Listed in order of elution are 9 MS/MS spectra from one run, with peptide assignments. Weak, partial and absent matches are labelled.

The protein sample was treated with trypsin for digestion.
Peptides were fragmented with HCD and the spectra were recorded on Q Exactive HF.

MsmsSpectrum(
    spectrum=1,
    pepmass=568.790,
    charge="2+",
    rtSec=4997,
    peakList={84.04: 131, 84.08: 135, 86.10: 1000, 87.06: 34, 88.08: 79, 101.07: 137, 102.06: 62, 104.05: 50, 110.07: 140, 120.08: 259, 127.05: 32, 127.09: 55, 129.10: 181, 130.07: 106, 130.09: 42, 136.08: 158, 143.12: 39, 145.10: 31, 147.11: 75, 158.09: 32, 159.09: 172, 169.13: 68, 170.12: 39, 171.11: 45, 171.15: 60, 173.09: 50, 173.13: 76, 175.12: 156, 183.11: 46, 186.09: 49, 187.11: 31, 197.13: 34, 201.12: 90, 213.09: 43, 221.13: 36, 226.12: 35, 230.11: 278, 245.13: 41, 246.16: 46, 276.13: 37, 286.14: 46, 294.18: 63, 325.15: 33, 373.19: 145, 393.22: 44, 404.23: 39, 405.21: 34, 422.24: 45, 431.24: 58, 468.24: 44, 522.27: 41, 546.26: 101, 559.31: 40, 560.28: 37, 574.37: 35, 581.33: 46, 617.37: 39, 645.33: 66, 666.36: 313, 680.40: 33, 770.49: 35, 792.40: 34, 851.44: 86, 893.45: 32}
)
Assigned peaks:
* 147.11 = y1
* 294.18 = y2
* 422.24 = y3
* 666.36 = y5
* 851.44 = y7
* 286.14 = b3
* 129.10 = y1-H2O
* 130.09 = y1-NH3
* 404.23 = y3-H2O
* 405.21 = y3-NH3
* 325.15 = b4-H2O
* 560.28 = p-NH3^2
* 373.19 = int QPF
* 84.04 = immonium Q-NH3
* 84.08 = immonium K-NH3
* 86.10 = immonium L/I
* 101.07 = immonium Q
* 120.08 = immonium F
Call: GDLGQPFQFK
Confidence: high
Lower-ranked matches: none in contention
Chemical formula: C53H77N13O15
Monoisotopic mass: 1135.5662 Da
Order taken from the database: G1-L3, G4-Q5, P6-F7

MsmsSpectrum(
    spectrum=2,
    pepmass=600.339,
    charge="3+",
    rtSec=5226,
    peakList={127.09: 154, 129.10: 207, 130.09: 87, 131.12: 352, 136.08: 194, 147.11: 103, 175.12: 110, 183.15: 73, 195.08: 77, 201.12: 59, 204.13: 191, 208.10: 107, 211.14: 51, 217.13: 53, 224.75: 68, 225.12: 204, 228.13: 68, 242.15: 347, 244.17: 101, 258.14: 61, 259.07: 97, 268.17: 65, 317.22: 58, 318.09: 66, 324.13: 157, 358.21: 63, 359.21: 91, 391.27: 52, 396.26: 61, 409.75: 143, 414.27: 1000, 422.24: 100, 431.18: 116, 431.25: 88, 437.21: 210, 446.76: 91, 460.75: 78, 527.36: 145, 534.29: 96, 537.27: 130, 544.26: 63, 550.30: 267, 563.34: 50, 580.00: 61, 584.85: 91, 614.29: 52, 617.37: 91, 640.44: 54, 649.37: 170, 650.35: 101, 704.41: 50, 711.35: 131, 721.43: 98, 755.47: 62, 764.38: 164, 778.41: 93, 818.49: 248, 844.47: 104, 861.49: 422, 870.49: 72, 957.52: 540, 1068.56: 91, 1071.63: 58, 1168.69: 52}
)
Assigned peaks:
* 175.12 = y1
* 617.37 = y5
* 861.49 = y7
* 431.25 = y7^2
* 1071.63 = y9
* 1168.69 = y10
* 584.85 = y10^2
* 844.47 = y7-NH3
* 259.07 = b2-NH3
* 614.29 = b5-NH3
* 711.35 = b6-NH3
* 460.75 = b8-H2O^2
Call: QM(+15.99)LNKPPLPFTK(+43.01)GLR
Confidence: very low
Lower-ranked matches: none in contention

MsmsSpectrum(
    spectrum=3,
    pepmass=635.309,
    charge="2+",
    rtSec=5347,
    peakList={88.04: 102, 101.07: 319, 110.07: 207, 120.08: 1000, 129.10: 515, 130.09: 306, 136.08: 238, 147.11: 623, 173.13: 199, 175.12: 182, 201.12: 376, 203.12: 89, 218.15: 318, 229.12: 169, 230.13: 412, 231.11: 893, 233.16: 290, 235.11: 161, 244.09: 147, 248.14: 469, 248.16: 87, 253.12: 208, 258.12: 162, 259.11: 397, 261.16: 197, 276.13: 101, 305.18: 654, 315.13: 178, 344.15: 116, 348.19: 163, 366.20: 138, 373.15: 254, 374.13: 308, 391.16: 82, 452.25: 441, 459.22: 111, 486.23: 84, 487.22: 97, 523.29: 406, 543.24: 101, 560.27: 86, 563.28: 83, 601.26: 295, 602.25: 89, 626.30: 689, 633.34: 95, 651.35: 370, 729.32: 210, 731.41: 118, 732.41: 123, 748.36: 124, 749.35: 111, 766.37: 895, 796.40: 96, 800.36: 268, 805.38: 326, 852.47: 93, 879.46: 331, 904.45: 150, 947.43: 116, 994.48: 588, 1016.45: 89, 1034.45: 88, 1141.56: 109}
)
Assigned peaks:
* 147.11 = y1
* 218.15 = y2
* 305.18 = y3
* 452.25 = y4
* 523.29 = y5
* 651.35 = y6
* 766.37 = y7
* 879.46 = y8
* 994.48 = y9
* 1141.56 = y10
* 276.13 = b2
* 391.16 = b3
* 129.10 = y1-H2O
* 130.09 = y1-NH3
* 201.12 = y2-NH3
* 633.34 = y6-H2O
* 748.36 = y7-H2O
* 749.35 = y7-NH3
* 258.12 = b2-H2O
* 259.11 = b2-NH3
* 373.15 = b3-H2O
* 374.13 = b3-NH3
* 486.23 = b4-H2O
* 487.22 = b4-NH3
* 601.26 = b5-H2O
* 602.25 = b5-NH3
* 729.32 = b6-H2O
* 800.36 = b7-H2O
* 947.43 = b8-H2O
* 1034.45 = b9-H2O
* 101.07 = a1
* 248.14 = a2
* 626.30 = p-H2O^2
* 229.12 = int N(+0.98)L
* 235.11 = int FS
* 244.09 = int DQ
* 315.13 = int DQA
* 344.15 = int N(+0.98)LD
* 88.04 = immonium D
* 120.08 = immonium F
Call: QFN(+0.98)LDQAFSAK
Confidence: high
Lower-ranked matches: none in contention
Chemical formula: C57H84N14O19
Monoisotopic mass: 1268.6037 Da
Order taken from the database: none

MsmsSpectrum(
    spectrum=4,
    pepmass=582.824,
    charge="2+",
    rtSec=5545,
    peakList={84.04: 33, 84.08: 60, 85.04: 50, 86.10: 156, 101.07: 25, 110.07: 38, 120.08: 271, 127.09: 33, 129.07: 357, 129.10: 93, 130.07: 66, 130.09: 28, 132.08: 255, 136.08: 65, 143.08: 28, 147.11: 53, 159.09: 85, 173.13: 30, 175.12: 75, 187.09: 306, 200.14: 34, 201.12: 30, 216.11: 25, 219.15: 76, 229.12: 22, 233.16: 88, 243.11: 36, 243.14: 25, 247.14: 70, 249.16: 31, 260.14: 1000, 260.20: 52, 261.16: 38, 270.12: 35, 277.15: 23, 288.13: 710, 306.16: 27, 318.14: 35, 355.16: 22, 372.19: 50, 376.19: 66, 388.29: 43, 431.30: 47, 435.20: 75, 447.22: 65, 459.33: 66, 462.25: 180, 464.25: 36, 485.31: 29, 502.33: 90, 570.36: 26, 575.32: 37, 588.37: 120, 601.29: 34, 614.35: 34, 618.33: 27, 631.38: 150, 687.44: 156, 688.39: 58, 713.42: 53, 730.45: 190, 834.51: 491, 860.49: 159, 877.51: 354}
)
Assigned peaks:
* 147.11 = y1
* 260.20 = y2
* 431.30 = y3
* 502.33 = y4
* 631.38 = y5
* 730.45 = y6
* 877.51 = y7
* 288.13 = b2
* 435.20 = b3
* 129.10 = y1-H2O
* 130.09 = y1-NH3
* 485.31 = y4-NH3
* 614.35 = y5-NH3
* 713.42 = y6-NH3
* 860.49 = y7-NH3
* 270.12 = b2-H2O
* 260.14 = a2
* 201.12 = int VE-CO
* 219.15 = int FV-CO
* 229.12 = int VE
* 243.14 = int AK(+43.01)
* 247.14 = int FV
* 372.19 = int EAK(+43.01)
* 376.19 = int FVE
* 447.22 = int FVEA
* 84.04 = immonium E-H2O
* 84.08 = immonium K-NH3
* 86.10 = immonium L/I
* 120.08 = immonium F
* 159.09 = immonium W
Call: TWFVEAK(+43.01)LK
Confidence: fairly high
Lower-ranked matches: none in contention
Chemical formula: C56H85N13O14
Monoisotopic mass: 1163.6339 Da
Order taken from the database: T1-W2

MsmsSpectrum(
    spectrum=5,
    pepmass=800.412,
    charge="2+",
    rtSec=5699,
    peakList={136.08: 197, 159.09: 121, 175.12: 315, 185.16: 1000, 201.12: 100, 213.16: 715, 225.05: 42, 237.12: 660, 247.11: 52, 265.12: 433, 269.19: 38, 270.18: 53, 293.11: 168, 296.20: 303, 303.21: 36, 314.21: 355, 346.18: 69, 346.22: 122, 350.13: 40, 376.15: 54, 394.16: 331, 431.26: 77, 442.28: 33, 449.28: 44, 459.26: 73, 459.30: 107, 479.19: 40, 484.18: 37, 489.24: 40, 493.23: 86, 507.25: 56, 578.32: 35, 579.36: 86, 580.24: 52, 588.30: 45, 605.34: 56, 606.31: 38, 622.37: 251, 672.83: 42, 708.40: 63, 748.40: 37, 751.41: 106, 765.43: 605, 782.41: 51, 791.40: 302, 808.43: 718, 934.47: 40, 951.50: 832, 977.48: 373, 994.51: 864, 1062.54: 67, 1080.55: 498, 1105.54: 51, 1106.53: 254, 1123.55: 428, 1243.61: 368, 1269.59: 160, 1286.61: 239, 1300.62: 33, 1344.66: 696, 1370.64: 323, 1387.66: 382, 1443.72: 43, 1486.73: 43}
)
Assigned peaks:
* 175.12 = y1
* 346.22 = y2
* 459.30 = y3
* 622.37 = y4
* 751.41 = y5
* 808.43 = y6
* 994.51 = y7
* 1123.55 = y8
* 1286.61 = y9
* 1387.66 = y10
* 1486.73 = y11
* 213.16 = b2
* 314.21 = b3
* 606.31 = b5
* 442.28 = y3-NH3
* 605.34 = y4-NH3
* 977.48 = y7-NH3
* 489.24 = y7-NH3^2
* 1105.54 = y8-H2O
* 1106.53 = y8-NH3
* 1269.59 = y9-NH3
* 1370.64 = y10-NH3
* 296.20 = b3-H2O
* 459.26 = b4-H2O
* 588.30 = b5-H2O
* 185.16 = a2
* 578.32 = a5
* 791.40 = p-H2O^2
* 201.12 = int VT
* 237.12 = int TY-CO
* 247.11 = int TY-H2O
* 265.12 = int TY
* 293.11 = int YE
* 350.13 = int GEY
* 376.15 = int TYE-H2O
* 394.16 = int TYE
* 479.19 = int YEW
* 493.23 = int VTYE
* 580.24 = int TYEW
* 136.08 = immonium Y
* 159.09 = immonium W
Call: IVTYEWGEYLK(+43.01)R
Confidence: fairly high
Lower-ranked matches: none in contention
Chemical formula: C75H110N18O21
Monoisotopic mass: 1598.8093 Da
Order taken from the database: none

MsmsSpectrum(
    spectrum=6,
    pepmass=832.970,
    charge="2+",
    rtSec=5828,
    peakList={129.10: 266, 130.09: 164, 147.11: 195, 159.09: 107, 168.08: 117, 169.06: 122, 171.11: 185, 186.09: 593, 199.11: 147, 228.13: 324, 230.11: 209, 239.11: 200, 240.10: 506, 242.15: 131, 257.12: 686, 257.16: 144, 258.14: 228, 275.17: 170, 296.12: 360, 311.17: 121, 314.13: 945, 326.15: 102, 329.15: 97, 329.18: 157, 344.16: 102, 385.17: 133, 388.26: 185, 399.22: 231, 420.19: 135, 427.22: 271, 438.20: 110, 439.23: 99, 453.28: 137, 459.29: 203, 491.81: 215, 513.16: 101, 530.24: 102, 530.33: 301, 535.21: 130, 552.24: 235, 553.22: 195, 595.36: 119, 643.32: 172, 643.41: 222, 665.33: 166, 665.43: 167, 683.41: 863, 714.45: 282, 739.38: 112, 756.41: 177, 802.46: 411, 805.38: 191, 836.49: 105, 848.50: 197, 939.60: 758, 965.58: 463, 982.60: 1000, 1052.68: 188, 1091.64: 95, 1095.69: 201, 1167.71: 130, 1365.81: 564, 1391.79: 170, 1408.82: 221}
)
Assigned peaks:
* 147.11 = y1
* 275.17 = y2
* 388.26 = y3
* 459.29 = y4
* 530.33 = y5
* 643.41 = y6
* 714.45 = y7
* 982.60 = y9
* 491.81 = y9^2
* 1095.69 = y10
* 1408.82 = y13
* 186.09 = b2
* 257.12 = b3
* 129.10 = y1-H2O
* 130.09 = y1-NH3
* 257.16 = y2-H2O
* 258.14 = y2-NH3
* 965.58 = y9-NH3
* 1391.79 = y13-NH3
* 168.08 = b2-H2O
* 169.06 = b2-NH3
* 239.11 = b3-H2O
* 240.10 = b3-NH3
* 438.20 = b5-NH3
* 552.24 = b6-H2O
* 553.22 = b6-NH3
* 665.33 = b7-H2O
* 171.11 = int PT-CO
* 199.11 = int PT
* 242.15 = int LQ
* 296.12 = int PTD-H2O
* 314.13 = int PTD
* 385.17 = int APTD
* 427.22 = int PTDL
* 453.28 = int LPK(+43.01)A
* 595.36 = int PK(+43.01)ALAA
Call: QGAPTDLPK(+43.01)ALAALQK
Confidence: fairly high
Lower-ranked matches: none in contention
Chemical formula: C73H125N21O23
Monoisotopic mass: 1663.9257 Da
Order taken from the database: Q1-G2, P4-D6, P8-K9

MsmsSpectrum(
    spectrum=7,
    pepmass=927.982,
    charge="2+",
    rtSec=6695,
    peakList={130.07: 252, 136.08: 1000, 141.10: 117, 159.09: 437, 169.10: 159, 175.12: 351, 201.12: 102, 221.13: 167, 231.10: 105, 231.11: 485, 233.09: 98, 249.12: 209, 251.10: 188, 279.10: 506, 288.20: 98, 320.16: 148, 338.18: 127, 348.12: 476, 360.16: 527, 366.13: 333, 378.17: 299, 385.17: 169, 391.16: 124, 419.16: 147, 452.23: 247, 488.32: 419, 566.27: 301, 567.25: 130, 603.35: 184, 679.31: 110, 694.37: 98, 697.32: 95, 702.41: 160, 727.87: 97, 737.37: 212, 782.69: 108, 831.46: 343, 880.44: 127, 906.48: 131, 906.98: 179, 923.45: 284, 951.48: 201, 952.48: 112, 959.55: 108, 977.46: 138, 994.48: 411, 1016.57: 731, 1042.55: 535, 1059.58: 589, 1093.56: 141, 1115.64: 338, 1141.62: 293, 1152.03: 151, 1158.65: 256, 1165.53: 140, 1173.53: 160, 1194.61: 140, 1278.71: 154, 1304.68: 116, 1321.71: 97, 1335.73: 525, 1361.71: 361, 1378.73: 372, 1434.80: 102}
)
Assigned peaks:
* 175.12 = y1
* 288.20 = y2
* 488.32 = y4
* 603.35 = y5
* 702.41 = y6
* 831.46 = y7
* 1059.58 = y9
* 1158.65 = y10
* 1321.71 = y11
* 1378.73 = y12
* 249.12 = b2
* 378.17 = b3
* 697.32 = b6
* 1042.55 = y9-NH3
* 1141.62 = y10-NH3
* 1304.68 = y11-NH3
* 1361.71 = y12-NH3
* 231.11 = b2-H2O
* 360.16 = b3-H2O
* 679.31 = b6-H2O
* 221.13 = a2
* 201.12 = int SI
* 231.10 = int TE
* 320.16 = int VGY
* 136.08 = immonium Y
Call: FTEVGYVGK(+43.01)EVDSIIR
Confidence: fairly high
Lower-ranked matches: none in contention
Chemical formula: C83H131N21O27
Monoisotopic mass: 1853.9523 Da
Order taken from the database: F1-T2, G8-K9, S13-I14

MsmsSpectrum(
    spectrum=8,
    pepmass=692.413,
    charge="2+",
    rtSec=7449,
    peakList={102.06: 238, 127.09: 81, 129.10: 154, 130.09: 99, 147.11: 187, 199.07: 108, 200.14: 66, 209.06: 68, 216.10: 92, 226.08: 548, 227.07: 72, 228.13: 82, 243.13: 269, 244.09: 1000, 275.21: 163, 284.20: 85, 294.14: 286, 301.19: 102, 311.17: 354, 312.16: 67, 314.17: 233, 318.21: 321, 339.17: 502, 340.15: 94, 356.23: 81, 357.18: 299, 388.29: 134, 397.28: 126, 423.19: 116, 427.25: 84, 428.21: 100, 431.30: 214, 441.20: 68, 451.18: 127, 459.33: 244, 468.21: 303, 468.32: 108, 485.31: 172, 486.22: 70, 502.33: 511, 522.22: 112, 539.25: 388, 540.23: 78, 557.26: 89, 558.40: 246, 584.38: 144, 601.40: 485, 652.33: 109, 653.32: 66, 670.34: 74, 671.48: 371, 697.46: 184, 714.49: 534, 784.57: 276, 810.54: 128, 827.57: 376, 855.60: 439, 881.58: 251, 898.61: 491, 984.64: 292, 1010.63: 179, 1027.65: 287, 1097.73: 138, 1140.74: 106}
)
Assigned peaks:
* 147.11 = y1
* 318.21 = y2
* 431.30 = y3
* 502.33 = y4
* 601.40 = y5
* 714.49 = y6
* 827.57 = y7
* 898.61 = y8
* 1027.65 = y9
* 1140.74 = y10
* 244.09 = b2
* 357.18 = b3
* 486.22 = b4
* 557.26 = b5
* 670.34 = b6
* 129.10 = y1-H2O
* 130.09 = y1-NH3
* 301.19 = y2-NH3
* 485.31 = y4-NH3
* 584.38 = y5-NH3
* 697.46 = y6-NH3
* 810.54 = y7-NH3
* 881.58 = y8-NH3
* 1010.63 = y9-NH3
* 226.08 = b2-H2O
* 227.07 = b2-NH3
* 339.17 = b3-H2O
* 340.15 = b3-NH3
* 468.21 = b4-H2O
* 539.25 = b5-H2O
* 540.23 = b5-NH3
* 652.33 = b6-H2O
* 653.32 = b6-NH3
* 102.06 = a1
* 216.10 = a2
* 200.14 = int NL-CO
* 228.13 = int NL
* 243.13 = int LE
* 284.20 = int LVA
* 314.17 = int LEA
* 356.23 = int ALK(+43.01)
* 397.28 = int ALLV
* 427.25 = int LEAL
* 428.21 = int NLEA
Call: ENLEALLVALK(+43.01)K
Confidence: fairly high
Lower-ranked matches: none in contention
Chemical formula: C62H110N16O19
Monoisotopic mass: 1382.8133 Da
Order taken from the database: E1-N2

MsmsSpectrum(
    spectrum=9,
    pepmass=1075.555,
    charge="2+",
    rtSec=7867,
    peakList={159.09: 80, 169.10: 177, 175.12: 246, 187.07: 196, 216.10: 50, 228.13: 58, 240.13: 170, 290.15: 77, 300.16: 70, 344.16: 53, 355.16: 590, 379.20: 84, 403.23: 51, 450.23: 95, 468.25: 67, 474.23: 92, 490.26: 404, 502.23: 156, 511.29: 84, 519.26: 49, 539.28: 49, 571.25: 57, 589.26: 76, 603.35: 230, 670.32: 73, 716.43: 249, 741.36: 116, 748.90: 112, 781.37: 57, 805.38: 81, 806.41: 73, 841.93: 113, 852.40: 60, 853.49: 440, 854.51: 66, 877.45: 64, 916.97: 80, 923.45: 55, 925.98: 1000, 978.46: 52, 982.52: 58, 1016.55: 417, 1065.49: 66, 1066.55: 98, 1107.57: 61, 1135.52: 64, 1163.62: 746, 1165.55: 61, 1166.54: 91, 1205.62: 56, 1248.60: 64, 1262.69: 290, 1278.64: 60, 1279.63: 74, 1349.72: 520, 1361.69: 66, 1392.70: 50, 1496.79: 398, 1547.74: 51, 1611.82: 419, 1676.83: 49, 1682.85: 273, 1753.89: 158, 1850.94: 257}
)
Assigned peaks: no ion series assigned
Call: unassigned